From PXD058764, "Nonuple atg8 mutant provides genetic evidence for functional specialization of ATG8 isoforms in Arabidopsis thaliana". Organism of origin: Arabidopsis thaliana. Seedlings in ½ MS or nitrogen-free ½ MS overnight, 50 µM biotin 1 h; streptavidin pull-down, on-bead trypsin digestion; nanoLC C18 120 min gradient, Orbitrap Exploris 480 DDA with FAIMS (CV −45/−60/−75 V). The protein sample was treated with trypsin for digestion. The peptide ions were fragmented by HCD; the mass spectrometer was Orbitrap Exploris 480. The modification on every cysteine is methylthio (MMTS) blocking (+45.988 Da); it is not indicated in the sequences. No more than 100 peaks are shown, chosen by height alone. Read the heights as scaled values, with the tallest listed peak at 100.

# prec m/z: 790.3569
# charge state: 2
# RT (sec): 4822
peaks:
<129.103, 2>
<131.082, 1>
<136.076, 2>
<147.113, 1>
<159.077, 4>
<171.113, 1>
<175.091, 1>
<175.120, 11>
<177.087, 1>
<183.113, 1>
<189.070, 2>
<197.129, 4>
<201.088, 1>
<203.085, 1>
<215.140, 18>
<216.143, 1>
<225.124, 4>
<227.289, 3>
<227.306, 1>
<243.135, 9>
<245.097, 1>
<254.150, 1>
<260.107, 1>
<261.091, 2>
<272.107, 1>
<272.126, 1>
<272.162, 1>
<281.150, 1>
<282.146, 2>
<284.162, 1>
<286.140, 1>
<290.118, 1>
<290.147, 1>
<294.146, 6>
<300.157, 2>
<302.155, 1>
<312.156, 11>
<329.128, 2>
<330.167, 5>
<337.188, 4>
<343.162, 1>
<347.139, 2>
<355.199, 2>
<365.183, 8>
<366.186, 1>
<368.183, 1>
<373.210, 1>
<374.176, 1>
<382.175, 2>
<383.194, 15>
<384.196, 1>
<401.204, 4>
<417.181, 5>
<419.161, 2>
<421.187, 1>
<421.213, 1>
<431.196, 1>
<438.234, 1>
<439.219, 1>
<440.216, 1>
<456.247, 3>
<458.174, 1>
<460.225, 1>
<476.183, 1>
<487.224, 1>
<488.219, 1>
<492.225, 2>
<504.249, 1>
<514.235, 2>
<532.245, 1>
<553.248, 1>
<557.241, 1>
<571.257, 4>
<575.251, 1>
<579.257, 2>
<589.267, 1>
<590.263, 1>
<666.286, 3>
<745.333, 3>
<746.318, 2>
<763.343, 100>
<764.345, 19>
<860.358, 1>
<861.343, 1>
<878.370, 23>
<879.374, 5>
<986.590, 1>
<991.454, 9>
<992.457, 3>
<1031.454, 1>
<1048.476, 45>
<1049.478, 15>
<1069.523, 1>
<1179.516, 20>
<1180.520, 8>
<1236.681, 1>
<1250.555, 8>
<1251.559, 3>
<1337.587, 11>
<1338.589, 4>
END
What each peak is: 763.343 y7, 1048.476 y10, 878.370 y8, 1179.516 y11, 764.345 y7 iso1, 215.140 a2, 383.194 b4-H2O, 1049.478 y10 iso1, 1337.587 y13, 312.156 b3-H2O, 175.120 y1, 991.454 y9, 243.135 b2, 1250.555 y12, 1180.520 y11 iso1, 417.181 int(MGLD), 879.374 y8 iso1, 330.167 b3, 225.124 b2-H2O, 1338.589 y13 iso1, 401.204 b4, 159.077 int(SA), 571.257 b6-H2O, 992.457 y9 iso1, 745.333 y7-H2O, 1251.559 y12 iso1, 666.286 y6, 746.318 y7-NH3, 514.235 b5-H2O, 579.257 y5, 492.225 y4, 189.070 int(MG), 347.139 int(SAMG), 382.175 y7++, 203.085 int(AM), 254.150 int(LSA-H2O), 175.091 int(AM-CO), 290.118 int(SAM), 260.107 int(AMG), 861.343 y8-NH3, 290.147 y2, 286.140 int(GLD), 384.196 b4-H2O iso1, 589.267 b6, 302.155 int(MGL), 860.358 y8-H2O, 421.187 y3, 272.162 int(LSA), 272.107 int(SAM-H2O), 373.210 a4, 504.249 a5, 532.245 b5, 216.143 a2 iso1, 343.162 int(PSSA), 171.113 int(GL), 590.263 y11++, 131.082 int(SA-CO), 1031.454 y10-NH3, 487.224 y9-H2O++, 272.126 int(PSS)
Sequence: ELSAMGLDPSSAMDR
How sure: confident, 99%
Formula: C63H106N18O25S2
Mass error: -1.6 ppm
Share of listed intensity explained: 86%
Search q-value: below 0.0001